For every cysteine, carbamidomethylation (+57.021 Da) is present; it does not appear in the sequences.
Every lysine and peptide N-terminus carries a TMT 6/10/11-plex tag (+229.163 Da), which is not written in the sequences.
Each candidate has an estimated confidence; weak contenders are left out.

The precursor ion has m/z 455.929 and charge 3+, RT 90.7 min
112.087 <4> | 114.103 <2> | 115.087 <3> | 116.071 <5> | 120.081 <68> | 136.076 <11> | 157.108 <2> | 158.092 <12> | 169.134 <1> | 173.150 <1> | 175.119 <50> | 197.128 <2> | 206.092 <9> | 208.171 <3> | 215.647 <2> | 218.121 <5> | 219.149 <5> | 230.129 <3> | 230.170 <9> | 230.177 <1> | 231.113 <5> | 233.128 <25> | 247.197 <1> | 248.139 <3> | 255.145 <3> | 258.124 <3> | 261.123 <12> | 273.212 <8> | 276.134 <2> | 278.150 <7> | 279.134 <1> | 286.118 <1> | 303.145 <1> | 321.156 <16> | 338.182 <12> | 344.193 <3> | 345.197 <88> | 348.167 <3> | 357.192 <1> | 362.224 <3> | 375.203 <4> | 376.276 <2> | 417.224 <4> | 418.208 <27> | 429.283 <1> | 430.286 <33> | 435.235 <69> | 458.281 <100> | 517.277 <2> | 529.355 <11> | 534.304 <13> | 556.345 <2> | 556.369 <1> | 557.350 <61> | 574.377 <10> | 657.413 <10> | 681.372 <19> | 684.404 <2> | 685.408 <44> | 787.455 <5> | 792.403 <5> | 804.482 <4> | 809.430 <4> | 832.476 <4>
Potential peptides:
1. DIVQFVPYR 99%
Elemental formula: C62[13C]4H101N14[15N]O16; Monoisotopic mass: 1364.7655 Da; Matched intensity: 88%; Backbone bonds with an ion: 8 of 8; From protein: Copine-1 (CPNE1, Q99829); Position in protein: 479-487; Species: Homo sapiens; Neutral mass: 1364.765 Da; Residues whose order the peaks leave open: none
Interpreted peaks: 112.087 [Imm-R-17] | 120.081 [Imm-F] | 136.076 [Imm-Y] | 157.108 [y1-18] | 158.092 [y1-17] | 169.134 [int VP-28] | 175.119 [y1] | 197.128 [int VP] | 218.121 [y3^2] | 230.170 [tag ion] | 233.128 [int PY-28] | 248.139 [int QF-28] | 261.123 [int PY] | 276.134 [int QF] | 321.156 [y2-17] | 338.182 [y2] | 345.197 [b1] | 375.203 [int VQF] | 417.224 [y3-18] | 418.208 [y3-17] | 430.286 [a2] | 435.235 [y3] | 458.281 [b2] | 517.277 [y4-17] | 529.355 [a3] | 534.304 [y4] | 557.350 [b3] | 657.413 [a4] | 681.372 [y5] | 685.408 [b4] | 792.403 [y6-17] | 804.482 [a5] | 809.430 [y6] | 832.476 [b5]

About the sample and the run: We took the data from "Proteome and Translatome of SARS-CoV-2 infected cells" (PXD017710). The sample was prepared from Homo sapiens. Experimental condition: run type: fraction series; material: cells; fraction: 5. Enzymatic digestion was performed using trypsin. The spectra come from Q Exactive HF, and fragmentation was by HCD.